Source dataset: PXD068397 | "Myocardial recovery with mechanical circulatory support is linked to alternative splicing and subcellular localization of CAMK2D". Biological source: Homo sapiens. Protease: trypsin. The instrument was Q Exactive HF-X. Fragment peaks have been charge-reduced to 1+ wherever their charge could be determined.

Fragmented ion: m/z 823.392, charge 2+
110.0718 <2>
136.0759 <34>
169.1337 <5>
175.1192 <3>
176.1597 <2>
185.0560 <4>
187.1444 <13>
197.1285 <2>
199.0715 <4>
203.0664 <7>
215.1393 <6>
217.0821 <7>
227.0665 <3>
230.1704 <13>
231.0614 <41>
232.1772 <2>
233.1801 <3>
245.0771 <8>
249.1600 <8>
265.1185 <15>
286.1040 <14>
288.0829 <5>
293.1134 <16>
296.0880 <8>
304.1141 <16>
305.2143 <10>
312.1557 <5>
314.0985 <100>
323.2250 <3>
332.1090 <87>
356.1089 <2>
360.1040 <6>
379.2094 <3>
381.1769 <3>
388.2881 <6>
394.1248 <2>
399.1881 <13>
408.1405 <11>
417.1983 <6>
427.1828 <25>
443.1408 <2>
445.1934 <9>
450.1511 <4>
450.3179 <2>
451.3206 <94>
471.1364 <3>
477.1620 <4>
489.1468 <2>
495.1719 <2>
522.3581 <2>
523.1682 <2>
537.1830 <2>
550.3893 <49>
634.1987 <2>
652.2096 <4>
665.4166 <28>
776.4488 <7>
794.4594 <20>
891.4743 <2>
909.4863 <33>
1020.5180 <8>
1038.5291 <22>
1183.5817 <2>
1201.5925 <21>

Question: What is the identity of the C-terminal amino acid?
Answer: Lysine [K].

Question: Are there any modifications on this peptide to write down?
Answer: Yes: a TMTpro tag on K11.

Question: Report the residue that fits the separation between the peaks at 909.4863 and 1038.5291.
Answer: Taking the difference yields 129.0428, in agreement with glutamate (E), residue mass 129.0426.

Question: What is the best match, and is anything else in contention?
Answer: DDTIYEDEDVK[TMTpro] (0.99)

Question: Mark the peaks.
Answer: 136.0759: imm Y, 187.1444: internal TI-CO, 197.1285: internal TI-H2O, 199.0715: internal DT-H2O, 203.0664: a2, 215.1393: internal TI, 217.0821: internal DT, 227.0665: internal ED-H2O, 231.0614: b2, 245.0771: internal ED, 265.1185: internal YE-CO, 293.1134: internal YE, 304.1141: a3, 305.2143: tag ion, 314.0985: b3-H2O, 332.1090: b3, 360.1040: internal DED, 408.1405: internal YED, 417.1983: a4, 427.1828: b4-H2O, 445.1934: b4, 451.3206: y1, 489.1468: internal EDED, 537.1830: internal YEDE, 550.3893: y2, 665.4166: y3, 776.4488: y4-H2O, 794.4594: y4, 891.4743: y5-H2O, 909.4863: y5, 1020.5180: y6-H2O, 1038.5291: y6, 1183.5817: y7-H2O, 1201.5925: y7

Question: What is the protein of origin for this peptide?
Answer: Cytochrome b-c1 complex subunit 7 (UQCRB, P14927), residues 35 to 45.

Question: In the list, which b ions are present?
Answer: b2, b3 and b4.

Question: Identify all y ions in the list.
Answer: y1, y2, y3, y4, y5, y6 and y7.

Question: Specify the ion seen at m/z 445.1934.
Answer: Assignment for m/z 445.1934: b4, i.e. the first 4 residues (DDTI), charge 1+.